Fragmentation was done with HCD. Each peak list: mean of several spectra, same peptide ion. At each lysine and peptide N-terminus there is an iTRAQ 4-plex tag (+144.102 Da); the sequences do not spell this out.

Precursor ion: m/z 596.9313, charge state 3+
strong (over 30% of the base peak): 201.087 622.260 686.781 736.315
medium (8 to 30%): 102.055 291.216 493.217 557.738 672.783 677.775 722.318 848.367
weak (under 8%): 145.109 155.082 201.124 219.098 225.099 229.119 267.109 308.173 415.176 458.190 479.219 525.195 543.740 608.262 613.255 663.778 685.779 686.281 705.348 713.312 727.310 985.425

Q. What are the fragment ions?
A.
imm E 102.055
whole tag 145.109
y2-H2O 201.087
internal EV-CO 201.124
y2 219.098
internal SH 225.099
internal EV 229.119
internal HE 267.109
b1 308.173
b8^2 493.217
internal HEEE 525.195
b9^2 557.738
b10-H2O^2 613.255
b10^2 622.260
b11-H2O^2 677.775
b11^2 686.781
b12-H2O^2 727.310
b12^2 736.315
b7 848.367
b8 985.425

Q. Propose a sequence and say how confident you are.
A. YGSGSHDHEEEVVEA (prob. 99%)

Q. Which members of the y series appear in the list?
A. y2.

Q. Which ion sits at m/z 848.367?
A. The signal at m/z 848.367 corresponds to b7, namely the first 7 residues (YGSGSHD), charge 1+.

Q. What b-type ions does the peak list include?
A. b1, b7, b8, b9, b10, b11 and b12.